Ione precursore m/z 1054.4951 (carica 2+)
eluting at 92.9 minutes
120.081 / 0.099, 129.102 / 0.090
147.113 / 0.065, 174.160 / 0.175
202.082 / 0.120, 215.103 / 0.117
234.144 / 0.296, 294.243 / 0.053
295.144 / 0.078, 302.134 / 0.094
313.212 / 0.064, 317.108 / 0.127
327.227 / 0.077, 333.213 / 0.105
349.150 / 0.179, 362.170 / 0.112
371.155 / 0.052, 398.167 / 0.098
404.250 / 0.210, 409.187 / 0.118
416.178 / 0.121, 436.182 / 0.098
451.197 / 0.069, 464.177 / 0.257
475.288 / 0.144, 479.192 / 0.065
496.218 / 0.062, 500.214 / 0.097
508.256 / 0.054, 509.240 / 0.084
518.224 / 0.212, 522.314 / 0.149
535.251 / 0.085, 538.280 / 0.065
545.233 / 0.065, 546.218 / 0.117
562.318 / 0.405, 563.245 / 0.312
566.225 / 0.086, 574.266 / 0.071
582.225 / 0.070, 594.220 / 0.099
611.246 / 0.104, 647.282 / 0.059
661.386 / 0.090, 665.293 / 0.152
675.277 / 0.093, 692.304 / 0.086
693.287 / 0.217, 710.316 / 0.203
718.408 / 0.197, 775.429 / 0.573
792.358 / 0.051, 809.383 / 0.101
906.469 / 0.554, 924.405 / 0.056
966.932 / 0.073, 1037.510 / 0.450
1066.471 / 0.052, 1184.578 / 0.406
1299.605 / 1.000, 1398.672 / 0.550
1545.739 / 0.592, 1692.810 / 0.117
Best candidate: VDSNFFVDFMMGGVSAAVSK
Confidence in the match: 99%
Modifications: none | Bonds covered: 18 of 19 | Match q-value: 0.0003 | Measured neutral mass: 2106.976 Da
Fragment ions: 120.081: imm. F, 129.102: y1-H2O, 147.113: y1, 202.082: SN internal, 215.103: b2, 234.144: y2, 295.144: FF internal, 302.134: b3, 317.108: DSN internal, 333.213: y3, 349.150: SNF internal, 362.170: FVD internal, 398.167: b4-H2O, 404.250: y4, 409.187: NFF internal, 416.178: b4, 464.177: DSNF internal, 475.288: y5, 496.218: SNFF internal, 508.256: NFFV internal, 509.240: FFVD internal, 535.251: a5, 545.233: b5-H2O, 546.218: b5-NH3, 562.318: y6, 563.245: b5, 661.386: y7, 692.304: b6-H2O, 693.287: b6-NH3, 710.316: b6, 718.408: y8, 775.429: y9, 792.358: b7-NH3, 809.383: b7, 906.469: y10, 924.405: b8, 1037.510: y11, 1184.578: y12, 1299.605: y13, 1398.672: y14, 1545.739: y15, 1692.810: y16

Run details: The sample analysed here came from Candida albicans. Sample conditions: strain: SC5314; material: biofilm-derived extracellular vesicles; medium: RPMI 1640 with HEPES; time: 48 h biofilm growth. Proteins were digested with trypsin. The experiment used Q Exactive HF as its mass spectrometer.